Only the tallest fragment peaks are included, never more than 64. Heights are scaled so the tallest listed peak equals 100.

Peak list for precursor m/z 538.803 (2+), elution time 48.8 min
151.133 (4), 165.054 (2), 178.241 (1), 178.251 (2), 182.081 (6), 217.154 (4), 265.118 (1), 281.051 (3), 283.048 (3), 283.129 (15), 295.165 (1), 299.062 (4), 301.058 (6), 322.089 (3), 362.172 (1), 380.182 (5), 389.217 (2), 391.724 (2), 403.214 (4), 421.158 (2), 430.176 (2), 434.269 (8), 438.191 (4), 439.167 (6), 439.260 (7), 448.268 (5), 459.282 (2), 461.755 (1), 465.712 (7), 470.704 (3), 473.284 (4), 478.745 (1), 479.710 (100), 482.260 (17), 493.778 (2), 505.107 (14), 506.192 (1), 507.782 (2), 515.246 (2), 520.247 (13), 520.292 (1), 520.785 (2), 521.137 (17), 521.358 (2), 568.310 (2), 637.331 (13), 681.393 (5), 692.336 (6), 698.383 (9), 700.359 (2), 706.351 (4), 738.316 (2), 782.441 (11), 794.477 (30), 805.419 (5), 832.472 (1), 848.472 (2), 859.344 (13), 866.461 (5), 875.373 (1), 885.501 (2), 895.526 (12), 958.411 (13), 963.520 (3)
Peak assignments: 182.08 y1 | 265.12 y2-18 | 283.13 y2 | 439.26 b8-18^2 | 448.27 b8^2 | 482.26 y8^2 | 568.31 b5 | 681.39 b6 | 794.48 b7 | 866.46 y7 | 895.53 b8 | 963.52 y8
Best hit: LPKNDLITY (prob. 0.90)
Modifications: none; Theoretical neutral mass: 1075.5914 Da; Explained intensity: 25%; Bonds covered: 6 of 8; Observed mass: 1075.591 Da; Order not fixed by the main ion series: K3-D5

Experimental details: Sample: Homo sapiens. Sample conditions: material: CD34-enriched hematopoietic progenitor cells from mobilized blood; clinical group: benign (no hematological malignancy); extract: HLA class I peptides (W6/32 immunoaffinity); method: nano-LC-MS/MS, Orbitrap Fusion Lumos, CID, positive. Data were acquired on peptides that had not been treated with a protease. The data were collected using CID fragmentation.